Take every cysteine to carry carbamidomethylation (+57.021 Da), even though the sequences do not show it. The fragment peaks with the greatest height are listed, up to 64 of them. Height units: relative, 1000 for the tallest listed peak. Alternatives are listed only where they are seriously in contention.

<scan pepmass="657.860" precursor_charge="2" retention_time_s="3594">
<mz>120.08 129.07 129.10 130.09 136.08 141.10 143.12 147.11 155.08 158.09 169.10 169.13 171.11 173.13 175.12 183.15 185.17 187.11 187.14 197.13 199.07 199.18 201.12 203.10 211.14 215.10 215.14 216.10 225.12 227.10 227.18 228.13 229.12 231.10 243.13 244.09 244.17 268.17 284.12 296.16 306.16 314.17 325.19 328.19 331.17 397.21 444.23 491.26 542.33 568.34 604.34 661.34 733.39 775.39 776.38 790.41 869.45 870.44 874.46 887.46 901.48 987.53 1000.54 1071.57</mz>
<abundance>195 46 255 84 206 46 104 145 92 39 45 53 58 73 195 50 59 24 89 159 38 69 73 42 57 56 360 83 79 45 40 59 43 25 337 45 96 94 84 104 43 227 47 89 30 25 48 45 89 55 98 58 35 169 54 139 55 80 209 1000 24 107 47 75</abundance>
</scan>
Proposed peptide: VDILVNNAAVMR
Confidence: good
Molecular formula: C56H99N17O17S | Calculated monoisotopic mass: 1313.7126 Da | Intensity explained: 15% | Cleavages seen: 7 of 11 | Measured neutral mass: 1313.705 Da
Assigned peaks: y1+ at 175.12, y2+ at 306.16, y6+ at 661.34, y6++ at 331.17, y7+ at 775.39, y8+ at 874.46, y9+ at 987.53, b2+ at 215.10, b3+ at 328.19, y1-NH3+ at 158.09, a2+ at 187.11
Probably co-isolated: ELALPGELTQSR [z=2] - b2+ at 243.13, b3+ at 314.17, y4+ at 491.26, y5+ at 604.34, y7+ at 790.41, y8+ at 887.46, y9+ at 1000.54, y10+ at 1071.57

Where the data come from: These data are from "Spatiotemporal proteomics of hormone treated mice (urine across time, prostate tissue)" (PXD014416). The sample was prepared from Mus musculus. Sample details: material: prostate; treatment: untreated; time: 8 weeks. Proteins were digested with trypsin. Peptides were fragmented with HCD and the spectra were recorded on Q Exactive.